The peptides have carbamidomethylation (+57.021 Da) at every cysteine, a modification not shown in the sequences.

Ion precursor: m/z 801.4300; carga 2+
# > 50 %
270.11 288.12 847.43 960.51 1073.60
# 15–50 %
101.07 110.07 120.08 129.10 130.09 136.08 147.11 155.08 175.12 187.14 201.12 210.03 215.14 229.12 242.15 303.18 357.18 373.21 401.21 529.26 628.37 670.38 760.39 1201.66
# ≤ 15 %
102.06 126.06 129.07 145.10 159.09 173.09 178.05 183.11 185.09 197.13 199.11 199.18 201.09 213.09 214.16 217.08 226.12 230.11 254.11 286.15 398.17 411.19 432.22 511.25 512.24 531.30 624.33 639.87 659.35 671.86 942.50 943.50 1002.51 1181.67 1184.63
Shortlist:
* ATDLQILSTQVEQR	0.99
PTMs: none | Chemical formula: C67H116N20O25 | Monoisotopic mass: 1600.8420 Da | Matched intensity: 63% | Source protein: WD repeat-containing protein 87 (WDR87, Q6ZQQ6) | Position in protein: 1020-1033 | Species: Homo sapiens | Precursor neutral mass: 1600.845 Da
Fragment annotation:
immonium Q: 101.07
immonium E: 102.06
a2: 145.10
b2-H2O: 155.08
b2: 173.09
y1: 175.12
internal LS-H2O: 183.11
internal LS: 201.12
internal LQ-CO: 214.16
internal TD: 217.08
internal DL: 229.12
internal TQ: 230.11
internal LQ: 242.15
b3-H2O: 270.11
y2-NH3: 286.15
b3: 288.12
y2: 303.18
internal DLQ: 357.18
a4: 373.21
b4: 401.21
y3: 432.22
b5-H2O: 511.25
b5-NH3: 512.24
b5: 529.26
b6-H2O: 624.33
y5: 659.35
y6: 760.39
y7: 847.43
y8-H2O: 942.50
y8-H2O M+1: 943.50
y8: 960.51
y9: 1073.60
y10-NH3: 1184.63
y10: 1201.66

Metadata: Sample origin: Homo sapiens. Cleavage enzyme: trypsin. The fragments were produced by HCD.